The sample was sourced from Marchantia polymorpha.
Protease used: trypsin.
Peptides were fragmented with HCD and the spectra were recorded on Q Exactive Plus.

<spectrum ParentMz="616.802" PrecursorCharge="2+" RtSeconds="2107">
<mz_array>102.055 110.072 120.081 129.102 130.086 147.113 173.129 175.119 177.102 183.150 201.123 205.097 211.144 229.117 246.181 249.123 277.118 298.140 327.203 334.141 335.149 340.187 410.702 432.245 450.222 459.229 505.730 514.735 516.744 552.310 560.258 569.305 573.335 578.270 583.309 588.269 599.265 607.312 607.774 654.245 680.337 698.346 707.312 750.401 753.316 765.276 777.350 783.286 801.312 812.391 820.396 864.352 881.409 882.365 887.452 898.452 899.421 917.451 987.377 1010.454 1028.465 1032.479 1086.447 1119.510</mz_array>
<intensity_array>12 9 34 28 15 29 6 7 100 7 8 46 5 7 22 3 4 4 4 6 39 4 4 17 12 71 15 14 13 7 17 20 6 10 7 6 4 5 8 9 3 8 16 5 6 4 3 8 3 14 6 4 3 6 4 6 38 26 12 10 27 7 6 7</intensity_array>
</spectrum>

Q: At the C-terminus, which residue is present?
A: Arginine, i.e. R.

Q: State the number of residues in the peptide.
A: 10 residues long.

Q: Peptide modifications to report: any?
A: Yes. To report: carbamidomethylation on C9.

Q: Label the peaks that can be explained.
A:
* 102.055 = imm(E)
* 173.129 = a2
* 175.119 = y1
* 201.123 = b2
* 298.140 = b3-H2O
* 335.149 = y2
* 340.187 = PLE internal
* 410.702 = y6(2+)
* 450.222 = y7-H2O(2+)
* 459.229 = y7(2+)
* 516.744 = y8(2+)
* 560.258 = y9(2+)
* 578.270 = y4
* 583.309 = PLEKD internal
* 707.312 = y5
* 820.396 = y6
* 898.452 = b8
* 917.451 = y7
* 1032.479 = y8
* 1119.510 = y9

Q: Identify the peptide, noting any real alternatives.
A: ISDPLEKDC(+57.02)R
Assignment confidence: 0.99

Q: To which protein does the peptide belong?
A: Aldehyde dehydrogenase domain-containing protein (Mp_3g17400, A0AAF6B1U3), residues 323 to 332 (other genes whose proteins hold it: 1).

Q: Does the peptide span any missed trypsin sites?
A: missed=1; after K7.